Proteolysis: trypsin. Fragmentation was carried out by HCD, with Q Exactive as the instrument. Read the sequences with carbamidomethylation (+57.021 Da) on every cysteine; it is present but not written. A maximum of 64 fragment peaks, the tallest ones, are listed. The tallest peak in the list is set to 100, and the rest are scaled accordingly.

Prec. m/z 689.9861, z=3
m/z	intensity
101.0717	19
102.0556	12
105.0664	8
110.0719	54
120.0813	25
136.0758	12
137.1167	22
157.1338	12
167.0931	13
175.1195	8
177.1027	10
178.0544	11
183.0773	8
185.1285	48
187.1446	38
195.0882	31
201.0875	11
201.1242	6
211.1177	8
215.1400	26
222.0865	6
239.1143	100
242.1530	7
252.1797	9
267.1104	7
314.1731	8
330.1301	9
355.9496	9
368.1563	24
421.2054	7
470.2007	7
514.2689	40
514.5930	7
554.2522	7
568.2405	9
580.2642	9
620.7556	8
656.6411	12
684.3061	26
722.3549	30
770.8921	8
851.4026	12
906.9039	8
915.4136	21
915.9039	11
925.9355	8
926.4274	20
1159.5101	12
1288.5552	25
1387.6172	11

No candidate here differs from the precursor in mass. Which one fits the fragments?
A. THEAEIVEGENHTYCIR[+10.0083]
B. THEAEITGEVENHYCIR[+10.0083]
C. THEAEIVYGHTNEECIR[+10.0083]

Option A, THEAEIVEGENHTYCIR[+10.0083]. Matched b and y ion counts: 10 for A, 6 for B and 7 for C.

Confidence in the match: 99%
Peak identities: y1 185.1285 | y5 722.3549 | y9 1159.5101 | y9^2 580.2642 | y10 1288.5552 | y11 1387.6172 | y15^2 915.4136 | b2 239.1143 | b3 368.1563 | b5 568.2405 | y6-H2O^2 421.2054 | y15-NH3^2 906.9039 | a2 211.1177 | prec-NH3^3 684.3061 | int. EA-H2O 183.0773 | int. EA 201.0875 | int. HE 267.1104 | int. AEI 314.1731 | int. EAE 330.1301 | immonium E 102.0556 | immonium H 110.0719 | immonium Y 136.0758